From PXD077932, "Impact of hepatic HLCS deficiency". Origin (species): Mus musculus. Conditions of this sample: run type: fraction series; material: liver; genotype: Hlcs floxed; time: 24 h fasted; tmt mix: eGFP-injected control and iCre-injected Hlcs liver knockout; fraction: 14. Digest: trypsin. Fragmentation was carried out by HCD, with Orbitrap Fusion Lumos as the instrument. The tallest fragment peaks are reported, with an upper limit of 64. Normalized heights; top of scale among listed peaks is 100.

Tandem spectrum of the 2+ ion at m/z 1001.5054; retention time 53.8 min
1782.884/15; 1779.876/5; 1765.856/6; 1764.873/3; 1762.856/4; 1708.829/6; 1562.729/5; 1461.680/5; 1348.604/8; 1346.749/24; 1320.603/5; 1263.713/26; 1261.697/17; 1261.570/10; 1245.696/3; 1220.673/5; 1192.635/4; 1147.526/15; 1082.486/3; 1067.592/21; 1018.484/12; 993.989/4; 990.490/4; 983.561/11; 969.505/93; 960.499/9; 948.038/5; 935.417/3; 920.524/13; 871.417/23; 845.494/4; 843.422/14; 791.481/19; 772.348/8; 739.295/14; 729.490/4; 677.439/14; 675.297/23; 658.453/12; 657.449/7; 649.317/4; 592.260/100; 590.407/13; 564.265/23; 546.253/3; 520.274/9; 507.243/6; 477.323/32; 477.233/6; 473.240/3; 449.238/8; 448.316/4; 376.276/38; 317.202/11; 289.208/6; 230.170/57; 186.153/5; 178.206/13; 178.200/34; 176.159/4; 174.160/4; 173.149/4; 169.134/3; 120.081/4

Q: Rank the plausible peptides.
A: (+229.16)-SC(+57.02)DM(+15.99)PVFENSITK(+229.16), high, 99%

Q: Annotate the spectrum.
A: b3 592.260 | p-CH4SO(2+) 969.505 | cleaved tag 230.170 | y1 376.276 | y2 477.323 | y9 1263.713 | y10-CH4SO 1346.749 | b4-CH4SO 675.297 | a3 564.265 | b6-CH4SO 871.417 | y7 1067.592 | y5 791.481 | b8-CH4SO 1147.526 | y4 677.439 | b4 739.295 | y3 590.407 | y6 920.524 | b7-CH4SO 1018.484 | b1 317.202 | b9-CH4SO 1261.570 | a2 449.238 | b5-CH4SO 772.348 | b10-CH4SO 1348.604 | b2 477.233 | a1 289.208 | b11-CH4SO 1461.680 | b12-CH4SO 1562.729 | imm(F) 120.081 | y9-H2O 1245.696 | b6 935.417 | int(PVFE) 473.240 | b7 1082.486

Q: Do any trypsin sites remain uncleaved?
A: Missed cleavages: none.

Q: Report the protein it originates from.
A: Complement factor H (Cfh, P06909), residues 508 to 520; it is shared, with other genes numbering 1.

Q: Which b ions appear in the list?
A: b1, b2, b3, b4, b6 and b7.